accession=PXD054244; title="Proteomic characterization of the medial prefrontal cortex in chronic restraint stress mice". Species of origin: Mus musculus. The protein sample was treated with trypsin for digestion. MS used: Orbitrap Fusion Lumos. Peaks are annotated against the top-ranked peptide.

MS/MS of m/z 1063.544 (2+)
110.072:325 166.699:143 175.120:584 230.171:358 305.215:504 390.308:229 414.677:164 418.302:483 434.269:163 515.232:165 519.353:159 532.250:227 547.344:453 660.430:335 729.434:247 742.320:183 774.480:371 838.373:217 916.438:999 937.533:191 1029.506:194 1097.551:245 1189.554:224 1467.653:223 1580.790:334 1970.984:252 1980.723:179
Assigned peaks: 175.120 -> y_1+, 305.215 -> whole tag, 390.308 -> a_1+, 418.302 -> b_1+, 519.353 -> a_2+, 532.250 -> y_5+, 547.344 -> b_2+, 660.430 -> b_3+, 774.480 -> b_4+, 916.438 -> y_9+, 937.533 -> b_5+, 1189.554 -> y_11+
ID: [+304.2071]-LELNYC[+57.0215]IPMGVQGGDR
Assignment confidence: firm, 99%
Modifications: a TMTpro tag on the N-terminus and carbamidomethylation on C6
Formula: C85[13C]7H149N23[15N]2O28S2
Share of listed intensity explained: 58%
Bonds covered: 8 of 15
Residues whose order the peaks leave open: C6-I7, P8-V11, Q12-D15